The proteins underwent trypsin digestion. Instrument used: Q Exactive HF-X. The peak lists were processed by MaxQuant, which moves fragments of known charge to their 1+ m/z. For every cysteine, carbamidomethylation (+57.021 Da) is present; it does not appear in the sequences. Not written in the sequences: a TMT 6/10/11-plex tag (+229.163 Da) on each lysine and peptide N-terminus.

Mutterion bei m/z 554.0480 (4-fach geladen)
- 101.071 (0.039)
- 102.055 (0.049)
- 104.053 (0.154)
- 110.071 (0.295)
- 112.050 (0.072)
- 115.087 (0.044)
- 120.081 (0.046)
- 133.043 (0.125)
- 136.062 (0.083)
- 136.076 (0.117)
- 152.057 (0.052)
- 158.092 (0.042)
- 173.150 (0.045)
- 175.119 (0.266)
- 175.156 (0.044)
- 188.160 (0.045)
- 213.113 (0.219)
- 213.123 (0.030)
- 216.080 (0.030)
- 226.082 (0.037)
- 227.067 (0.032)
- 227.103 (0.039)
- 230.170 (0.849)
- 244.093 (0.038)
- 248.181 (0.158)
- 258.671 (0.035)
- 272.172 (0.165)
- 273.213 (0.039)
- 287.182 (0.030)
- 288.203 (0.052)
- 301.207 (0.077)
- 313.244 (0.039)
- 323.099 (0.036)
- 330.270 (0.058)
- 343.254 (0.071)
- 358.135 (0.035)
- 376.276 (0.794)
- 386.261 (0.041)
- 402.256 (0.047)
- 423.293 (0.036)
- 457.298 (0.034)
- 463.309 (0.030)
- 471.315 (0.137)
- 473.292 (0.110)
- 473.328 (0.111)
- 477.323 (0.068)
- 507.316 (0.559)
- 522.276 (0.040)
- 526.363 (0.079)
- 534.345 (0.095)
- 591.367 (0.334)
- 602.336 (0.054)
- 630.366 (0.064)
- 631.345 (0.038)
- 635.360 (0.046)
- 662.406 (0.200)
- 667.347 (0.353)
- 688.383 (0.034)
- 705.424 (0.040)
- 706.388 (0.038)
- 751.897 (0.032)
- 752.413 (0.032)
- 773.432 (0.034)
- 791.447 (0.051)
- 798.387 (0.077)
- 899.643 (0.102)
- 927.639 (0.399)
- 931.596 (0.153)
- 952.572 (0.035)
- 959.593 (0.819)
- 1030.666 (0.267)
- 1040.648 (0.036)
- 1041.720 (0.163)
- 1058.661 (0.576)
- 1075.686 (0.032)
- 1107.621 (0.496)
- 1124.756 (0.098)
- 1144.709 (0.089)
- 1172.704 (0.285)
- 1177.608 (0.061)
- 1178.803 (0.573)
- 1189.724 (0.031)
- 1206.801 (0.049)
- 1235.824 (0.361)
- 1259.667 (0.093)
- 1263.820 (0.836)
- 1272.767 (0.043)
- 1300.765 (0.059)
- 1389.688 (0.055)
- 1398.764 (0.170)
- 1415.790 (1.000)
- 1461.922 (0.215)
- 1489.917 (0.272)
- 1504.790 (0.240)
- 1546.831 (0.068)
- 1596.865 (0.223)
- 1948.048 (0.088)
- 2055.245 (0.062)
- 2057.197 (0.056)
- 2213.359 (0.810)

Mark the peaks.
376.276: y1
507.316: y2
667.347: y3
798.387: y4
301.207: b1
402.256: b2
473.292: b3
602.336: b4
959.593: b5
1058.661: b6
1172.704: b7
1300.765: b8
1415.790: b9
1546.831: b10
1040.648: b6-H2O
1398.764: b9-NH3
273.213: a1
931.596: a5
1030.666: a6
1144.709: a7
1272.767: a8
358.135: NQD internal
101.071: Imm-Q
102.055: Imm-E
104.053: Imm-M
133.043: Imm-C(cam)
230.170: whole tag

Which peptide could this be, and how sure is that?
ATAEKVNQDMCMK
Confidence: 99%

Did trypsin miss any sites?
The count is 1, after K5.

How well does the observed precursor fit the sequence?
Expected m/z 554.0478; deviation +0.3 ppm.

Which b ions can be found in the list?
b1, b2, b3, b4, b5, b6, b7, b8, b9 and b10.